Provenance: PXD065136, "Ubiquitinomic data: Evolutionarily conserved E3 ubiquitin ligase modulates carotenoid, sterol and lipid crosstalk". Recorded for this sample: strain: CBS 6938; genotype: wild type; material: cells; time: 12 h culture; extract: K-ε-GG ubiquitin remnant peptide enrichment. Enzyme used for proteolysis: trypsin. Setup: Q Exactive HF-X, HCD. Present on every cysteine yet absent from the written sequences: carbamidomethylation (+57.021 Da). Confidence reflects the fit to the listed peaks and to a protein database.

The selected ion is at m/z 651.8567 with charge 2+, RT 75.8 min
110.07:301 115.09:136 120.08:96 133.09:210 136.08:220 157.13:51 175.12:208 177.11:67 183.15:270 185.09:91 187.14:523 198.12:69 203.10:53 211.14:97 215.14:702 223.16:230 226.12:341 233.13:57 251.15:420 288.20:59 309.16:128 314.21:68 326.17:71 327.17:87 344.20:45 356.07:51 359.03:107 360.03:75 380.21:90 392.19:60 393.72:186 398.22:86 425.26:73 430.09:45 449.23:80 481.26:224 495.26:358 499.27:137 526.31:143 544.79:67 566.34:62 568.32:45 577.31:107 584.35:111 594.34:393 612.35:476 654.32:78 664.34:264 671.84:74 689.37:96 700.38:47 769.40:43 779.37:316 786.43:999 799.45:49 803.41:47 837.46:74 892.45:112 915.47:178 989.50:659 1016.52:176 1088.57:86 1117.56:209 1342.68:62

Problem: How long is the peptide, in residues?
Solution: 12 residues.

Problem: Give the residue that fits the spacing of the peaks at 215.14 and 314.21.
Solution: A difference of 99.07 is observed; it matches valine (V), residue mass 99.07.

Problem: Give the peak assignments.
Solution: 175.12 (y(1)) | 577.31 (y(5)) | 664.34 (y(6)) | 779.37 (y(7)) | 892.45 (y(8)) | 989.50 (y(9)) | 495.26 (y(9)++) | 1088.57 (y(10)) | 544.79 (y(10)++) | 215.14 (b(2)) | 314.21 (b(3)) | 187.14 (a(2)) | 326.17 (int. PID) | 120.08 (imm(F))

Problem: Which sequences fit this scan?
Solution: TIVPIDSPTFGR
Reliability: high, 99%
Alternatives: none found
Probably mixed in: HLFTIPQTTEPYTHLR (3+), giving 251.15 (b(2)) | 288.20 (y(2)) | 398.22 (b(3)) | 425.26 (y(3)) | 499.27 (b(4)) | 526.31 (y(4)) | 612.35 (b(5)) | 689.37 (y(5)) | 786.43 (y(6)) | 837.46 (b(7)) | 915.47 (y(7)) | 1016.52 (y(8)) | 1117.56 (y(9)) | 1342.68 (y(11))